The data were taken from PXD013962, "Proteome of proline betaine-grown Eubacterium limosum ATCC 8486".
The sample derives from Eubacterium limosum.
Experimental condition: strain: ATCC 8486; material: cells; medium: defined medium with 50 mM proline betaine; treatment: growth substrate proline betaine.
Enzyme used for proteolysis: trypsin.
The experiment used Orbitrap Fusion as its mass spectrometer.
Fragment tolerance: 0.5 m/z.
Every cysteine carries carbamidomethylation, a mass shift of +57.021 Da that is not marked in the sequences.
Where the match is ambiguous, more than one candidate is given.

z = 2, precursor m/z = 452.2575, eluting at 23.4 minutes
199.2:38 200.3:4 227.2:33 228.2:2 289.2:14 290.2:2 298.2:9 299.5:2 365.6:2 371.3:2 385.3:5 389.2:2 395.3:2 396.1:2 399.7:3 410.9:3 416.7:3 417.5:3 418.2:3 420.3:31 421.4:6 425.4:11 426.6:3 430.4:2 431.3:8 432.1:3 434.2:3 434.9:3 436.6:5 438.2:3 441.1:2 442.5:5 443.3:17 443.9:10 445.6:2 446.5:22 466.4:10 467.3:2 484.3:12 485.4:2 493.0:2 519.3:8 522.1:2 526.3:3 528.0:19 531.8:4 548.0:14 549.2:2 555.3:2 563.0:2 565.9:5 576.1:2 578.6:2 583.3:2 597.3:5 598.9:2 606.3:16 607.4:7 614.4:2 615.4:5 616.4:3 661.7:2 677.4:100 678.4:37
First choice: LIASVMGGR 99%
Modifications: none
Error: -0.4 ppm
Share of listed intensity explained: 66%
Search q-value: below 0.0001
Labelled peaks:
199.2 38 a2+
200.3 4 unknown
227.2 33 b2+
228.2 2 unknown
289.2 14 y3+
290.2 2 unknown
298.2 9 b3+
299.5 2 unknown
365.6 2 unknown
371.3 2 unknown
385.3 5 b4+
389.2 2 unknown
395.3 2 unknown
396.1 2 unknown
399.7 3 unknown
410.9 3 unknown
416.7 3 unknown
417.5 3 unknown
418.2 3 unknown
420.3 31 y4+
421.4 6 y4+ 13C
425.4 11 unknown
426.6 3 unknown
430.4 2 unknown
431.3 8 unknown
432.1 3 unknown
434.2 3 unknown
434.9 3 unknown
436.6 5 unknown
438.2 3 unknown
441.1 2 unknown
442.5 5 unknown
443.3 17 parent-H2O++
443.9 10 unknown
445.6 2 unknown
446.5 22 unknown
466.4 10 b5-H2O+
467.3 2 b5-H2O+ 13C
484.3 12 b5+
485.4 2 b5+ 13C
493.0 2 unknown
519.3 8 y5+
522.1 2 unknown
526.3 3 unknown
528.0 19 unknown
531.8 4 unknown
548.0 14 unknown
549.2 2 unknown
555.3 2 unknown
563.0 2 unknown
565.9 5 unknown
576.1 2 unknown
578.6 2 unknown
583.3 2 unknown
597.3 5 b6-H2O+
598.9 2 unknown
606.3 16 y6+
607.4 7 y6+ 13C
614.4 2 unknown
615.4 5 b6+
616.4 3 unknown
661.7 2 unknown
677.4 100 y7+
678.4 37 y7+ 13C